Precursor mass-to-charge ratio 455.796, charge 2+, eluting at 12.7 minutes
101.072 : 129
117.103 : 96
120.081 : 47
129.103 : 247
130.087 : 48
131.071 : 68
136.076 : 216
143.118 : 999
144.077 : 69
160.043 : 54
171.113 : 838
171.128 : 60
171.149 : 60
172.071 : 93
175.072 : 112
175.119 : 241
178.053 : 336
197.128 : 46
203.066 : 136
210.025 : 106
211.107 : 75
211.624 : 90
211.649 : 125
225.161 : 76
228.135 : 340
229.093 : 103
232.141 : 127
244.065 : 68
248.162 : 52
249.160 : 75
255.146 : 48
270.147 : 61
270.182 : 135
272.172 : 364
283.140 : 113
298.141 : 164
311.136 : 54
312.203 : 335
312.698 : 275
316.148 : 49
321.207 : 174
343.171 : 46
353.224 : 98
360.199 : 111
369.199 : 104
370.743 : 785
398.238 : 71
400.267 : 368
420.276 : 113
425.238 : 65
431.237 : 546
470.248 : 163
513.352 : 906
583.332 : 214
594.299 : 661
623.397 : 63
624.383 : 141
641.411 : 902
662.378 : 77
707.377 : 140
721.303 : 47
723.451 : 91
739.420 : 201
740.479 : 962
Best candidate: AVVQLKPR - near certain
PTMs: none | Calculated monoisotopic mass: 909.5760 Da | Bond coverage: 7 of 7 | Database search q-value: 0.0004 | Protein match: Plectin (PLEC, Q15149) | Protein positions: 927-934 | Organism: Homo sapiens | Order not fixed by the main ion series: none
Identified fragments: a2 (143.118), y6 (740.479), y4 (513.352), y5 (641.411), b2 (171.113), y6++ (370.743), y3 (400.267), y2 (272.172), internal VQ (228.135), y5-NH3++ (312.698), y1 (175.119), y5++ (321.207), y5-NH3 (624.383), b3 (270.182), imm Q (101.072), y7++ (420.276), y6-NH3 (723.451), b4 (398.238), y2-NH3 (255.146)

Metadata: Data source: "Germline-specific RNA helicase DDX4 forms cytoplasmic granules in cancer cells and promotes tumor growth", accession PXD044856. Sample origin: Homo sapiens. Sample conditions: treatment: anti-DDX4 immunoprecipitation; extract: immunoprecipitate. Cleaved with trypsin. Instrument: LTQ Orbitrap Elite; fragmentation: HCD.